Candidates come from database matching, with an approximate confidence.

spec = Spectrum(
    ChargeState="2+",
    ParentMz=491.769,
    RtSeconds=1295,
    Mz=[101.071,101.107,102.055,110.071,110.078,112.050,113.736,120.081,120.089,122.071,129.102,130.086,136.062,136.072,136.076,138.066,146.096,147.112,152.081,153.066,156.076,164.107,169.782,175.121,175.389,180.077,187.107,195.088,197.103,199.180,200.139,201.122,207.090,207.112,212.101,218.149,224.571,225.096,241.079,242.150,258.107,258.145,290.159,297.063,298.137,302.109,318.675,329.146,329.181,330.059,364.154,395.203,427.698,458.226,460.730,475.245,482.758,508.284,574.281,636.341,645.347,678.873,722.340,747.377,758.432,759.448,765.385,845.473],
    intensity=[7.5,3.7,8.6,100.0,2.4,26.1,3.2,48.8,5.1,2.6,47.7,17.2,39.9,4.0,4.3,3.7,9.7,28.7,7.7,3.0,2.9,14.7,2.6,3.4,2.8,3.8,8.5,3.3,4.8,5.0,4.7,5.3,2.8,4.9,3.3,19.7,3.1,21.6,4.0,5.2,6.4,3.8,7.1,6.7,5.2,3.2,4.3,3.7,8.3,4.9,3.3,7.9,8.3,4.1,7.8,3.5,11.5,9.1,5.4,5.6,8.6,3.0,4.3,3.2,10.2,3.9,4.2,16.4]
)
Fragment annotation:
110.071	immonium H
129.102	y1-H2O
147.112	y1
225.096	b2
218.149	y2
130.086	y1-NH3
845.473	y8
482.758	p-H2O++
758.432	y7
508.284	b5
645.347	y6
102.055	immonium E
329.181	y3-H2O
395.203	b4
101.071	immonium Q
258.107	internal QE
636.341	b6
201.122	y2-NH3
242.150	internal LQ
197.103	a2
200.139	y2-H2O
318.675	b6++
765.385	b7
458.226	y4-NH3
258.145	internal SLG
101.107	immonium K
329.146	internal QEA
475.245	y4
747.377	b7-H2O
207.090	b2-H2O
Best candidate: HSLGLQEAK [99%]
Modified residues: none
Molecular formula: C42H71N13O14
Monoisotopic mass: 981.5243 Da
Explained intensity: 58%
Protein: mRNA-binding translational repressor (DASC09_052300, A0AAV5QTH6)
Observed mass: 981.523 Da
Order not shown by the fragments: none

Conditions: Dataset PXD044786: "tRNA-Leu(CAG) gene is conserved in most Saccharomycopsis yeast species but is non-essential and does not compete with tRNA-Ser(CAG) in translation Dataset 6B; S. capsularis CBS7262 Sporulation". The analysed material came from Saccharomycopsis capsularis. The digestion used trypsin. The measurements used Q Exactive as the mass spectrometer and HCD for fragmentation.